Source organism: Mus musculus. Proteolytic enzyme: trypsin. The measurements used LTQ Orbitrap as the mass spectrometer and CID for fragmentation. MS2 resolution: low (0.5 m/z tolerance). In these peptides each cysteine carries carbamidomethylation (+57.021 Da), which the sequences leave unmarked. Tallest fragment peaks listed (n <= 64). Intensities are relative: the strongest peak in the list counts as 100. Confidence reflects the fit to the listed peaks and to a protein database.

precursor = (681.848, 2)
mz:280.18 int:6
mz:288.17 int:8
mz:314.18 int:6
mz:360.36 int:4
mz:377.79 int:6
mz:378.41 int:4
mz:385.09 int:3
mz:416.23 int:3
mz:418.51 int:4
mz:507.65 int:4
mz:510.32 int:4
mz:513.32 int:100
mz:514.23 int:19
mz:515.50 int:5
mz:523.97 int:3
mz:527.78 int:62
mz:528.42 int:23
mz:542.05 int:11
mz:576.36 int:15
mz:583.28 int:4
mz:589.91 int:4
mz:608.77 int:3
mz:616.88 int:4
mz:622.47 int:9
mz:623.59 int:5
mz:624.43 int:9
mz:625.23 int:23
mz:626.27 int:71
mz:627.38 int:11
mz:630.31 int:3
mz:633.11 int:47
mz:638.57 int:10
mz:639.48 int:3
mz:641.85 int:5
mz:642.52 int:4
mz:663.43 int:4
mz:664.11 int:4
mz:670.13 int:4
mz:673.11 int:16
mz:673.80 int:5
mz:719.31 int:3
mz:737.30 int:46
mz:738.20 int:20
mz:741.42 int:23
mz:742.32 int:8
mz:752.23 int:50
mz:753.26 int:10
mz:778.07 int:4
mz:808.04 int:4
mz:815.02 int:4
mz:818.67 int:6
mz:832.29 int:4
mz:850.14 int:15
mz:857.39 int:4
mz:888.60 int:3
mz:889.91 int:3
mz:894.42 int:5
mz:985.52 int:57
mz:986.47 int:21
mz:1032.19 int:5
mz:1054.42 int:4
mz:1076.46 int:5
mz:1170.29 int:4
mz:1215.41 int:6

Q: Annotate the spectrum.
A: 513.32 y4, 626.27 y5, 527.78 y9-98^2, 985.52 y8, 633.11 precursor-98^2, 737.30 b6, 625.23 y10^2, 741.42 y6, 986.47 y8 iso1, 738.20 b6 iso1, 514.23 y4 iso1, 673.11 precursor-18^2, 576.36 y10-98^2, 627.38 y5 iso1, 288.17 y2, 742.32 y6 iso1, 280.18 b3-98, 832.29 b7-18, 888.60 y7, 416.23 y3, 719.31 b6-18

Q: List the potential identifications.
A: LPS[Phospho]PFDIPQIR (confidence 99%)

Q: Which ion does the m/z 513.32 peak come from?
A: You are looking at y4 at m/z 513.32, which corresponds to the last 4 residues (PQIR), charge 1+.